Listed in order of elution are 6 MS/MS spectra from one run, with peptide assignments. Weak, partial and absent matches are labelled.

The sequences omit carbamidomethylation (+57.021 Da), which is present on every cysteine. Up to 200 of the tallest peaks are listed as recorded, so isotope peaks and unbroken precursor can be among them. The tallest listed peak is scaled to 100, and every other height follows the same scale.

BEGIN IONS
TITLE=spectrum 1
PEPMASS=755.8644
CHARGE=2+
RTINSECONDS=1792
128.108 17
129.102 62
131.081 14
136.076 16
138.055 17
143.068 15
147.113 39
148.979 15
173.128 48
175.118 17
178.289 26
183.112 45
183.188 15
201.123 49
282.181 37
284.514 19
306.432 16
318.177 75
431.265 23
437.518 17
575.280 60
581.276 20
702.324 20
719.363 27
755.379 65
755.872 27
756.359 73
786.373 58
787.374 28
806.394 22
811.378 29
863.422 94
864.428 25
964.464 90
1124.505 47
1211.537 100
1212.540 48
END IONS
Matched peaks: none
ID: unassigned

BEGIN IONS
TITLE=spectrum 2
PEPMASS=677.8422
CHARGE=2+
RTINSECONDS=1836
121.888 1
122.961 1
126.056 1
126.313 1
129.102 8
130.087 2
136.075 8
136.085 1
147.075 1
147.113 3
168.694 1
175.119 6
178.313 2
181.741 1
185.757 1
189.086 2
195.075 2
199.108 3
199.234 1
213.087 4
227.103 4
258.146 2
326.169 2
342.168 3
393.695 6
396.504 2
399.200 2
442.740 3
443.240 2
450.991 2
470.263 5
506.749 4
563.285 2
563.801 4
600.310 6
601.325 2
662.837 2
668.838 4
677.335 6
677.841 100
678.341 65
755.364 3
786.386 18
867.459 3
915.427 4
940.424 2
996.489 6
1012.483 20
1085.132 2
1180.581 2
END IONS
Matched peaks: none
ID: not identified

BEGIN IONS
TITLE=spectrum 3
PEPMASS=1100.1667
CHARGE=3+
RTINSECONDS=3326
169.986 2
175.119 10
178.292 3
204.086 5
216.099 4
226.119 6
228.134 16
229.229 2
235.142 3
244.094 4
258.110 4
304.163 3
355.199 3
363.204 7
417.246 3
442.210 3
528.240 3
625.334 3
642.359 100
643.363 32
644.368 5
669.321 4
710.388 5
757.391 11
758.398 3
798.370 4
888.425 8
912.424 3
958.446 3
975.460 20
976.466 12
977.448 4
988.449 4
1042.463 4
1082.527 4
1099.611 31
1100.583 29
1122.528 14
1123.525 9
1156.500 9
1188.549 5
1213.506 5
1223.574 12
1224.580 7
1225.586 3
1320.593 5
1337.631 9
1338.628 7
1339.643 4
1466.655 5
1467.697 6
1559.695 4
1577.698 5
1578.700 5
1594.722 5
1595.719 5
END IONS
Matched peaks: none
ID: no reliable match
A peptide near this m/z would explain some peaks: AGVYPEKDQAENEDGVQENTFSMDPQLER, charge 3, m/z 1099.50; its peaks: 175.119 is y1, 228.134 is b3, 304.163 is y2, 417.246 is y3, 642.359 is y5, 888.425 is y7, 975.460 is y8, 1122.528 is y9, 1188.549 is b11, 1223.574 is y10, 1466.655 is y12, 1594.722 is y13

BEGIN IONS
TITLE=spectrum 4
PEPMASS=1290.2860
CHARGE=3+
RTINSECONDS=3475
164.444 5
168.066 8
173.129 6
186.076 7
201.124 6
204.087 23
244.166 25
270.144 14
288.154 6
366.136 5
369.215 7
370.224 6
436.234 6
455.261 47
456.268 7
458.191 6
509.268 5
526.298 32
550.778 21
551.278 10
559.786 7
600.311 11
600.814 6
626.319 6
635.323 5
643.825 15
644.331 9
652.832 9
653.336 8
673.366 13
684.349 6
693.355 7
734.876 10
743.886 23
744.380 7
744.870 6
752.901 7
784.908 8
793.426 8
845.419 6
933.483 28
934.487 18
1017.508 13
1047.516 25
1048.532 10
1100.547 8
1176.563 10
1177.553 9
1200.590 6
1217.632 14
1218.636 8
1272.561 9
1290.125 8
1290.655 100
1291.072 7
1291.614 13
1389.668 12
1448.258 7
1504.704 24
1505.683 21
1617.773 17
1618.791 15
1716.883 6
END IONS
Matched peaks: none
ID: unknown

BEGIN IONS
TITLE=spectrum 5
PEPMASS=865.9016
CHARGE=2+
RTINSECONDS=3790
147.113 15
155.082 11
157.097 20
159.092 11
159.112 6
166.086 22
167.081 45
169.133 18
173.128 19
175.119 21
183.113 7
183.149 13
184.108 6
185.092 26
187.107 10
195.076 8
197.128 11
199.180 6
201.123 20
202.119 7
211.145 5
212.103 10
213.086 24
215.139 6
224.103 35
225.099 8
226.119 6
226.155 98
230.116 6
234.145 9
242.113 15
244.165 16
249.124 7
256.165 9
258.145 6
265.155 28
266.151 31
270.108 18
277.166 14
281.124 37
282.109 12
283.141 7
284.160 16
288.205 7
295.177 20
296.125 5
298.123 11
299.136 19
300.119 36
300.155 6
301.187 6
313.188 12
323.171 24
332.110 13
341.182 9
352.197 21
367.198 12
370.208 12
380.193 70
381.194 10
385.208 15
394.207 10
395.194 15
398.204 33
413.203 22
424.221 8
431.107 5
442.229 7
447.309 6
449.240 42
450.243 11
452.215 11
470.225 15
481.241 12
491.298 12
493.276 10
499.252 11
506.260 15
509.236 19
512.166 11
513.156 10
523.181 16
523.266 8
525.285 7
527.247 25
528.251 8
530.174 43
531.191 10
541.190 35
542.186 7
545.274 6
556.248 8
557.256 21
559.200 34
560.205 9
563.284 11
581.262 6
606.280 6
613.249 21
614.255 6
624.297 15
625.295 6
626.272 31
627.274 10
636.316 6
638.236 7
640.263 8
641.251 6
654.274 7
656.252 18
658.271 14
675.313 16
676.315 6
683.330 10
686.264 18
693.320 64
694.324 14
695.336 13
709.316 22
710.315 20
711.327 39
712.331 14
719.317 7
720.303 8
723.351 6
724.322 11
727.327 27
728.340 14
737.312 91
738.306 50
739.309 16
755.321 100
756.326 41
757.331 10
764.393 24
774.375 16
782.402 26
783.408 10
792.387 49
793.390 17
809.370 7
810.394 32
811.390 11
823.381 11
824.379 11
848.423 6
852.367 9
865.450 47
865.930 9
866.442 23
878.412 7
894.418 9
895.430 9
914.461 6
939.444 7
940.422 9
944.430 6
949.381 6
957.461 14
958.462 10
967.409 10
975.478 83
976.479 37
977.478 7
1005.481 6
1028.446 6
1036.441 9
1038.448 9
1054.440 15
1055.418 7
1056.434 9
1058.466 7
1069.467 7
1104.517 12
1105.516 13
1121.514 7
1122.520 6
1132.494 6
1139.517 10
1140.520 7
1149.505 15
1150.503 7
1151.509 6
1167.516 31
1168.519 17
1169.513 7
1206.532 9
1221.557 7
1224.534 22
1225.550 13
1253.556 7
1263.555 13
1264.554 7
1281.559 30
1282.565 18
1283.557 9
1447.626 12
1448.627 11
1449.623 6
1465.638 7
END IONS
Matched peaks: none
ID: not identified

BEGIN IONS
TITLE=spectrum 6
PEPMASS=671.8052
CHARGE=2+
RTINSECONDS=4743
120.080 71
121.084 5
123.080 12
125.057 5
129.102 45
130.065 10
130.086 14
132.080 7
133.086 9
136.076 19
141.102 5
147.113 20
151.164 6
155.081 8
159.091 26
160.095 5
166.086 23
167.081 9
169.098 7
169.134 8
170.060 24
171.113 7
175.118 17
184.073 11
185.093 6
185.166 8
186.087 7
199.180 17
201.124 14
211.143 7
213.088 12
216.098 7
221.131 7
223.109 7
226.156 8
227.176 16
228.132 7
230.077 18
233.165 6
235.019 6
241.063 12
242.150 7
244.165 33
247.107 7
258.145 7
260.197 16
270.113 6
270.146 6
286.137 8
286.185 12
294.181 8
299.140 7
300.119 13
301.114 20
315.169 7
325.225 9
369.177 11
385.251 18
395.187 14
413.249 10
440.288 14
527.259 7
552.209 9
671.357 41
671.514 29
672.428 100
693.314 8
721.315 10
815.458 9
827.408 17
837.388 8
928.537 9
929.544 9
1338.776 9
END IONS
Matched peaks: none
ID: unidentified

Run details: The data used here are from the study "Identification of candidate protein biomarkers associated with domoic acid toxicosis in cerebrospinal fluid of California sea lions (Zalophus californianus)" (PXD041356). The sample originates from Zalophus californianus. Sample conditions: material: cerebrospinal fluid; setting: stranded animals in rehabilitation, collected post-mortem. Digestion protease: trypsin. Mass spectrometer used: Orbitrap Fusion Lumos.